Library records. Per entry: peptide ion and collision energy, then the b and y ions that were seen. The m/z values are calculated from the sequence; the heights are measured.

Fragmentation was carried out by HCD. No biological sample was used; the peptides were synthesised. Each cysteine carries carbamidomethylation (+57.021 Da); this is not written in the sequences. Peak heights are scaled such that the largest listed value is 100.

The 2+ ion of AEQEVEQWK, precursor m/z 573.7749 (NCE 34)
147.113: 59 = y1, 201.087: 71 = b2, 329.146: 21 = b3, 333.192: 66 = y2, 458.188: 16 = b4
461.251: 21 = y3, 557.257: 5 = b5, 590.293: 71 = y4, 689.362: 77 = y5, 818.404: 100 = y6
946.463: 48 = y7

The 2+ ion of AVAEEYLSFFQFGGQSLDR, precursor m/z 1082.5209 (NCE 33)
171.113: 22 = b2, 175.119: 40 = y1, 242.150: 17 = b3, 290.146: 8 = y2, 371.193: 12 = b4
403.230: 5 = y3, 490.262: 14 = y4, 500.235: 11 = b5, 504.249: 1 = y9++, 618.321: 4 = y5
663.298: 9 = b6, 675.342: 12 = y6, 732.363: 41 = y7, 776.383: 4 = b7, 863.415: 3 = b8
879.432: 46 = y8, 1007.490: 34 = y9, 1010.483: 1 = b9, 1154.559: 64 = y10, 1285.610: 2 = b11
1301.627: 46 = y11, 1388.659: 100 = y12, 1489.700: 2 = b13, 1501.743: 39 = y13, 1664.807: 20 = y14
1793.849: 6 = y15, 1922.892: 2 = y16, 1993.929: 2 = y17

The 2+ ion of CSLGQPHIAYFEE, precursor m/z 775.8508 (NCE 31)
148.060: 55 = y1, 248.070: 100 = b2, 361.154: 59 = b3, 390.677: 20 = b7++, 418.175: 25 = b4
424.171: 18 = y3, 482.737: 47 = b9++, 546.234: 20 = b5, 564.269: 43 = b10++, 643.287: 7 = b6
702.324: 3 = b12++, 771.356: 1 = y6, 780.346: 27 = b7, 893.430: 13 = b8, 908.415: 3 = y7
964.467: 37 = b9, 1005.468: 54 = y8, 1127.530: 49 = b10, 1190.548: 17 = y10, 1274.599: 8 = b11
1303.632: 12 = y11, 1403.641: 5 = b12

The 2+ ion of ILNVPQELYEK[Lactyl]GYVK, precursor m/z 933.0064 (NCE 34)
147.113: 10 = y1, 227.175: 43 = b2, 246.181: 6 = y2, 341.218: 100 = b3, 409.245: 3 = y3
440.287: 6 = b4, 466.266: 8 = y4, 666.382: 17 = y5, 713.367: 9 = y11++, 795.425: 11 = y6
876.464: 6 = y14++, 958.488: 14 = y7, 1071.572: 14 = y8, 1200.615: 15 = y9, 1328.673: 4 = y10
1425.726: 77 = y11, 1638.837: 5 = y13

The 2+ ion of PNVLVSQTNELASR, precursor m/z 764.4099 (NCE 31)
175.119: 32 = y1, 212.103: 100 = b2, 262.151: 6 = y2, 311.171: 94 = b3, 333.188: 7 = y3
424.255: 42 = b4, 446.272: 8 = y4, 523.324: 11 = b5, 575.315: 3 = y5, 609.328: 1 = y11++
610.356: 8 = b6, 658.862: 1 = y12++, 689.358: 11 = y6, 715.884: 1 = y13++, 790.405: 14 = y7
918.464: 14 = y8, 1005.496: 82 = y9, 1104.564: 41 = y10, 1195.632: 1 = b11, 1217.648: 31 = y11
1316.717: 12 = y12, 1353.701: 1 = b13, 1430.760: 4 = y13

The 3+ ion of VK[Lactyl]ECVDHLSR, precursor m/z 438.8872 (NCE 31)
175.119: 64 = y1, 256.651: 32 = y4++, 262.151: 54 = y2, 300.192: 35 = b2, 314.164: 4 = y5++
363.698: 3 = y6++, 375.235: 73 = y3, 429.234: 3 = b3, 512.294: 100 = y4, 589.265: 3 = b4
627.321: 75 = y5, 726.389: 47 = y6, 803.360: 5 = b6

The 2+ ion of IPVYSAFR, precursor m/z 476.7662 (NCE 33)
175.119: 40 = y1, 211.144: 17 = b2, 310.213: 2 = b3, 322.187: 3 = y2, 393.224: 5 = y3
420.224: 16 = y7++, 480.257: 21 = y4, 643.320: 100 = y5, 742.388: 51 = y6, 839.441: 26 = y7

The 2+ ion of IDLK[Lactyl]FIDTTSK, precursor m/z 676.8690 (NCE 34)
147.113: 10 = y1, 229.118: 36 = b2, 234.145: 14 = y2, 335.193: 14 = y3, 342.202: 6 = b3
436.240: 26 = y4, 506.271: 6 = y8++, 542.318: 4 = b4, 551.267: 32 = y5, 562.814: 6 = y9++
664.351: 32 = y6, 689.387: 4 = b5, 811.420: 100 = y7, 917.498: 2 = b7, 1011.536: 41 = y8
1124.620: 20 = y9, 1239.647: 22 = y10

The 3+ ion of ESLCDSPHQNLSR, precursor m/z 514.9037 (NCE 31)
175.119: 54 = y1, 217.082: 9 = b2, 262.151: 7 = y2, 330.166: 4 = b3, 375.235: 5 = y3
377.701: 40 = y6++, 426.228: 47 = y7++, 469.744: 16 = y8++, 489.278: 19 = y4, 490.197: 1 = b4
527.257: 34 = y9++, 605.224: 1 = b5, 607.273: 100 = y10++, 617.337: 41 = y5, 663.815: 8 = y11++
707.331: 43 = y12++, 754.395: 8 = y6, 851.448: 17 = y7, 938.480: 6 = y8, 1053.507: 3 = y9
1054.426: 1 = b9, 1213.538: 1 = y10

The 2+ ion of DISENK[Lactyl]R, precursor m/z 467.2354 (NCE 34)
175.119: 10 = y1, 229.118: 9 = b2, 316.150: 1 = b3, 353.180: 1 = y5++, 375.235: 5 = y2
489.278: 17 = y3, 618.321: 11 = y4, 705.353: 100 = y5

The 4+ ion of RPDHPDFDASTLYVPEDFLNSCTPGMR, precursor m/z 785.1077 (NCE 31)
175.119: 46 = y1, 182.094: 3 = y3++, 254.161: 20 = b2, 289.137: 5 = b7+++, 306.159: 5 = y2
359.667: 8 = b6++, 369.188: 13 = b3, 433.201: 22 = b7++, 460.234: 64 = y4, 490.715: 6 = b8++
506.247: 32 = b4, 526.233: 46 = b9++, 561.281: 35 = y5, 569.749: 3 = b10++, 571.274: 1 = b15+++
620.273: 72 = b11++, 676.815: 50 = b12++, 718.327: 2 = b6, 721.312: 32 = y6, 758.347: 61 = b13++
762.334: 48 = y13++, 777.362: 8 = b20+++, 807.881: 45 = b14++, 808.344: 79 = y7, 811.869: 16 = y14++
856.407: 4 = b15++, 865.395: 8 = b7, 922.387: 100 = y8, 978.442: 10 = b17++, 980.422: 5 = b8
1000.466: 2 = y17++, 1035.471: 28 = y9, 1051.459: 16 = b9, 1051.976: 13 = b18++, 1138.491: 7 = b10
1182.539: 3 = y10, 1239.539: 11 = b11, 1297.566: 14 = y11, 1352.623: 9 = b12, 1426.609: 7 = y12
1515.686: 8 = b13, 1523.662: 27 = y13, 1614.755: 15 = b14

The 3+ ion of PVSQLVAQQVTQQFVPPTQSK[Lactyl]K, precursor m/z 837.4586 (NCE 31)
147.113: 12 = y1, 197.128: 11 = b2, 284.160: 7 = b3, 347.229: 5 = y2, 380.714: 4 = y6++
412.219: 13 = b4, 429.240: 29 = y7++, 434.261: 5 = y3, 478.774: 2 = y8++, 525.303: 16 = b5
562.320: 2 = y4, 624.372: 26 = b6, 663.367: 3 = y5, 680.367: 2 = y11++, 695.409: 8 = b7
760.420: 11 = y6, 823.467: 10 = b8, 857.473: 100 = y7, 951.526: 9 = b9, 956.541: 13 = y8
1050.594: 9 = b10, 1103.609: 7 = y9, 1151.642: 1 = b11, 1182.632: 1 = b21++, 1231.668: 3 = y10
1279.700: 1 = b12, 1359.727: 1 = y11, 1407.759: 1 = b13, 1559.843: 1 = y13

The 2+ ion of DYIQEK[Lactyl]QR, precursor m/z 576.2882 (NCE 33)
175.119: 53 = y1, 279.098: 42 = b2, 303.178: 11 = y2, 380.701: 3 = y5++, 392.182: 5 = b3
437.243: 4 = y6++, 503.294: 21 = y3, 632.336: 49 = y4, 760.395: 100 = y5, 873.479: 42 = y6

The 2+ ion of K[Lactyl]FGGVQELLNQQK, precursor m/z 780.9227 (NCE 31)
147.113: 59 = y1, 275.171: 38 = y2, 348.192: 39 = b2, 372.224: 5 = y6++, 403.230: 19 = y3
405.213: 42 = b3, 409.706: 2 = b7++, 436.745: 3 = y7++, 462.235: 42 = b4, 466.248: 4 = b8++
517.273: 60 = y4, 561.303: 12 = b5, 630.357: 23 = y5, 689.362: 3 = b6, 743.441: 34 = y6
818.404: 9 = b7, 872.484: 34 = y7, 931.488: 10 = b8, 1000.542: 39 = y8, 1044.572: 8 = b9
1099.611: 11 = y9, 1156.632: 16 = y10, 1213.654: 100 = y11, 1360.722: 21 = y12